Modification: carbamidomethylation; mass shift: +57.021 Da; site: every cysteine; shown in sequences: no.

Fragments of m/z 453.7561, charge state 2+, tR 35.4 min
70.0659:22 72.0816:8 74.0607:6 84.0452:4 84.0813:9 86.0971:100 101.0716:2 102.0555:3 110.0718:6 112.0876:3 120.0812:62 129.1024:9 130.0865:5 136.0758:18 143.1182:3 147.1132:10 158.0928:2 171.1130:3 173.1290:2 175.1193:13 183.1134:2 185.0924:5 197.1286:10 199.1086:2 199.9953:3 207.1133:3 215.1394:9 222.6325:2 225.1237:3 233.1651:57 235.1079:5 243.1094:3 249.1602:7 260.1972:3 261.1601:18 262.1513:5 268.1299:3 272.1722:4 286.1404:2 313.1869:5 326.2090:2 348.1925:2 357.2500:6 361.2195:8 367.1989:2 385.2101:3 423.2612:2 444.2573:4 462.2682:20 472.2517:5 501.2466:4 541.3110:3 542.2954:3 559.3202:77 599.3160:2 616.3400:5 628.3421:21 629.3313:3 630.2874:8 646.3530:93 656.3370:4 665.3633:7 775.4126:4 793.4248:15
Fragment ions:
  70.07 imm(P)
  72.08 imm(V)
  74.06 imm(T)
  86.10 imm(L/I)
  112.09 imm(R-17)
  120.08 imm(F)
  158.09 y_1-17
  171.11 internal PT-28
  175.12 y_1
  185.09 internal SP
  199.11 internal PT
  207.11 internal FS-28
  222.63 y_4-18^2
  233.17 a_2
  235.11 internal FS
  261.16 b_2
  262.15 y_2
  268.13 internal SPT-18
  286.14 internal SPT
  348.19 b_3
  361.22 y_3
  385.21 internal SPTV
  444.26 y_4-18
  462.27 y_4
  541.31 y_5-18
  542.30 y_5-17
  559.32 y_5
  628.34 y_6-18
  629.33 y_6-17
  646.35 y_6
  775.41 y_7-18
  793.42 y_7
Leading candidate: LFSPTVSR
Probability: 99%
Close rivals: none
Error: +0.6 ppm
Protein match: Protein-glutamate methylesterase/protein-glutamine glutaminase (cheB, A0A0B7GRT4)
Precursor neutral mass: 905.498 Da

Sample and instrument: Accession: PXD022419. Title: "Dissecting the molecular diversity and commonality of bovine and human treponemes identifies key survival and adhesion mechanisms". The sample: organism: Treponema phagedenis; material: cell pellet. Proteins were proteolysed with trypsin. The peptides were measured on Q Exactive.